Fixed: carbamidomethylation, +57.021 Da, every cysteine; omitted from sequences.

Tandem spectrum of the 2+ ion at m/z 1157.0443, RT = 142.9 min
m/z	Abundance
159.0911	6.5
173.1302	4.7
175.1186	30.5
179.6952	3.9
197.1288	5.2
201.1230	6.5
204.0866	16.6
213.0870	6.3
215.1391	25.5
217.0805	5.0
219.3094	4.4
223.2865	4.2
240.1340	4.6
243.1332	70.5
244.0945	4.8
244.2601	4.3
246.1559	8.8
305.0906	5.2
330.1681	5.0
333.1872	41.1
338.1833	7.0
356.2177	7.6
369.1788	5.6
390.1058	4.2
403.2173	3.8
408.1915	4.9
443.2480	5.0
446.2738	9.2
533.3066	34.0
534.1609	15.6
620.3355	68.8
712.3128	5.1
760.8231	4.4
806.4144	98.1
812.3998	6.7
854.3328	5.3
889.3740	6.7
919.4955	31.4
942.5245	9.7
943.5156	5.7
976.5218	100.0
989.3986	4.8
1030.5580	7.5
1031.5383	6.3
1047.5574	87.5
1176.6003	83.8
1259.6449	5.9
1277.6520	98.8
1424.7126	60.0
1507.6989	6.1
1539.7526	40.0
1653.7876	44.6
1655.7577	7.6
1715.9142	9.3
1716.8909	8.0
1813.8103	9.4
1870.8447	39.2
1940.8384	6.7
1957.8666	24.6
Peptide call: LELSGCNDFTEAGLWSSLSAR
How sure: 0.99
Other candidates: none close
Modifications: only the fixed ones
Formula: C99H153N27O35S
Monoisotopic mass: 2312.0743 Da
Precursor mass error: -0.1 ppm
Bond coverage: 19 of 20
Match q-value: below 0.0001
Protein: F-box/LRR-repeat protein 16 (Fbxl16, A2RT62)
Residues: 223-243
Protein's organism: Mus musculus
Precursor neutral mass: 2312.074 Da
Annotation:
- 175.12: y1
- 246.16: y2
- 333.19: y3
- 446.27: y4
- 533.31: y5
- 620.34: y6
- 806.41: y7
- 919.50: y8
- 976.52: y9
- 1047.56: y10
- 1176.60: y11
- 1277.65: y12
- 1424.71: y13
- 1539.75: y14
- 1653.79: y15
- 1813.81: y16
- 1870.84: y17
- 1957.87: y18
- 243.13: b2
- 356.22: b3
- 443.25: b4
- 889.37: b8
- 1259.64: y12-H2O
- 1940.84: y18-NH3
- 215.14: a2
- 173.13: internal LS-CO
- 201.12: internal LS
- 305.09: internal SGC
- 330.17: internal ELS
- 390.11: internal CND
- 159.09: imm W

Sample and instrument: Organism: Mus musculus. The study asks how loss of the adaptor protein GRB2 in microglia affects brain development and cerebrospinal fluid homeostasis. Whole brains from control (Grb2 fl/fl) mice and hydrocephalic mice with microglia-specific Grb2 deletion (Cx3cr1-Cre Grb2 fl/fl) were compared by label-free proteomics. Protein digestion was performed with trypsin. The spectra come from Q Exactive Plus, and fragmentation was by HCD.